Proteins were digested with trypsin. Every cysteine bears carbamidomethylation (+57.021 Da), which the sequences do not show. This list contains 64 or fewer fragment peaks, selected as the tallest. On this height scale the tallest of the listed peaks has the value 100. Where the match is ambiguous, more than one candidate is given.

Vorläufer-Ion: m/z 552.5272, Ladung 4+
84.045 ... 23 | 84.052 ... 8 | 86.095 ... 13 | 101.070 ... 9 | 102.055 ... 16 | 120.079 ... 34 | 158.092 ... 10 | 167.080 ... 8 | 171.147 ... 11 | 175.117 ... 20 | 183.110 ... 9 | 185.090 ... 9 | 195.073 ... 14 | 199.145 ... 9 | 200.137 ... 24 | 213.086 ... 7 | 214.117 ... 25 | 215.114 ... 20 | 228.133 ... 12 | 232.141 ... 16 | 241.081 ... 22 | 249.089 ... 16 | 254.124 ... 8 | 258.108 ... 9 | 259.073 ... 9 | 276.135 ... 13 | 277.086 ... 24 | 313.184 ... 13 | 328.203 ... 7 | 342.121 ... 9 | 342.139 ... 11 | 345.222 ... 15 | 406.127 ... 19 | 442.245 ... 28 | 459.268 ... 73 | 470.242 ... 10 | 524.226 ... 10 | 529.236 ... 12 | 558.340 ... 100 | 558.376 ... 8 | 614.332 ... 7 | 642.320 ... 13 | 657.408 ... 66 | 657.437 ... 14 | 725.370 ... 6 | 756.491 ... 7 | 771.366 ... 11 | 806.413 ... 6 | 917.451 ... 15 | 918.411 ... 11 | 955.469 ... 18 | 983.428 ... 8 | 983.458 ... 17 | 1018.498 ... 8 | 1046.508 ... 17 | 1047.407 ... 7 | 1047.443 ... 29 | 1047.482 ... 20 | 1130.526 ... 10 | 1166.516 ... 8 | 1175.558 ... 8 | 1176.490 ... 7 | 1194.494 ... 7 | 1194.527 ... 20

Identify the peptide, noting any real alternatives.
1) M(+15.99)EEINREEFQEVVVNIGR (99%)

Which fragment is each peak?
558.340: y5
459.268: y4
657.408: y6
120.079: imm F
1047.443: b8
442.245: y4-17
277.086: b2
84.045: imm E-18
175.117: y1
215.114: y2-17
406.127: b3
232.141: y2
249.089: a2
102.055: imm E
345.222: y3
86.095: imm L/I
276.135: int(FQ)
228.133: int(IN)
529.236: int(NREE)
918.411: b7
158.092: y1-17
524.226: b8(2+)
101.070: imm Q
199.145: int(VV)
259.073: b2-18
258.108: int(QE)
1166.516: a9
328.203: y3-17
213.086: b2-64
1194.494: b9
1176.490: b9-18

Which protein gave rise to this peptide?
Small ribosomal subunit protein uS5 (rpsE, P66572, Helicobacter pylori), residues 1 to 18.